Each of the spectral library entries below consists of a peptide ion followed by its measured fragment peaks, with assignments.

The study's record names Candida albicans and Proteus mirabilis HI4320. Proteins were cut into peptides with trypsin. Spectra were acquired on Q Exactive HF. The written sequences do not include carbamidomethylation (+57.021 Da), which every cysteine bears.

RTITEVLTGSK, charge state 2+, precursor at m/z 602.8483
'120.081': 11.9
'127.087': 17.9
'129.102': 64.2 y1-H2O
'130.086': 37.3 y1-NH3
'136.075': 8.1
'141.066': 9.5
'141.102': 8.7
'143.081': 8.4
'145.097': 17.3
'147.112': 43.8 y1
'155.117': 14.9
'169.133': 19.5
'173.092': 16.7
'175.090': 13.4
'175.118': 26.9
'183.112': 17.4
'186.123': 9.5
'187.071': 7.5
'197.128': 31.3
'200.139': 38.2
'201.123': 9.2
'204.134': 10.5
'215.139': 100.0
'216.137': 14.1
'218.150': 16.6
'225.123': 13.8
'228.133': 8.7
'234.144': 28.4 y2
'243.133': 32.7
'244.092': 10.7
'254.149': 8.1
'260.106': 17.9
'268.165': 10.8
'291.166': 27.4 y3
'296.161': 20.4
'301.187': 26.0
'314.170': 17.1
'315.129': 16.1
'329.180': 21.1
'331.142': 14.7
'346.206': 15.4
'351.206': 9.0
'392.213': 25.4 y4
'414.197': 7.4
'430.208': 7.7
'461.234': 22.8
'472.287': 10.1 b4
'532.271': 39.0
'584.305': 8.9 b5-NH3
'631.341': 29.2
'672.405': 11.9 a6
'687.380': 10.3
'688.381': 14.2
'700.397': 46.7 b6
'742.372': 20.9
'759.394': 12.9
'785.485': 21.3 a7
'803.403': 14.1
'813.481': 20.8 b7
'886.538': 11.3
'890.435': 8.4
'918.434': 12.0
'961.468': 9.8
'1030.577': 8.9 y10-H2O
How sure: 99%

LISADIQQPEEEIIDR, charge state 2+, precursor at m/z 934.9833
'120.081': 59.3
'129.102': 23.6
'131.081': 10.2
'136.075': 19.5
'141.101': 10.0
'157.096': 19.0
'159.076': 12.3
'159.092': 10.1
'175.119': 66.3 y1
'187.144': 9.7
'199.180': 74.6 a2
'201.123': 24.5
'205.100': 12.4
'217.019': 12.5
'223.106': 12.8
'227.102': 13.3
'227.175': 34.7 b2
'228.133': 9.7
'229.118': 12.5
'230.078': 12.7
'242.149': 14.9
'248.160': 12.7
'249.123': 36.4
'257.123': 9.4
'274.103': 41.4 internal SAD
'276.166': 16.2
'277.119': 22.1
'278.120': 25.9
'296.197': 13.2 b3-H2O
'301.115': 23.2
'302.821': 26.1
'312.153': 9.0
'314.206': 11.0 b3
'328.156': 10.7
'342.161': 10.5
'359.190': 15.7
'387.187': 33.5 internal ISAD
'400.179': 10.1
'428.216': 10.4
'472.270': 11.0
'482.254': 13.8 b5-H2O
'500.267': 20.9 b5
'516.315': 14.9 y4
'529.271': 11.6
'779.360': 10.7
'780.372': 14.2
'851.403': 26.8
'921.497': 17.1
'964.487': 17.5
'966.474': 9.9
'1000.490': 100.0 y8
'1015.438': 11.5
'1016.445': 15.4
'1111.501': 14.1
'1127.549': 28.5
'1128.562': 46.9 y9
'1129.547': 34.5
'1193.558': 14.2
'1239.594': 12.5 y10-NH3
'1256.597': 13.8 y10
'1369.674': 16.3 y11
'1484.715': 10.7 y12
'1642.719': 11.1
'1644.812': 11.2
How sure: 99%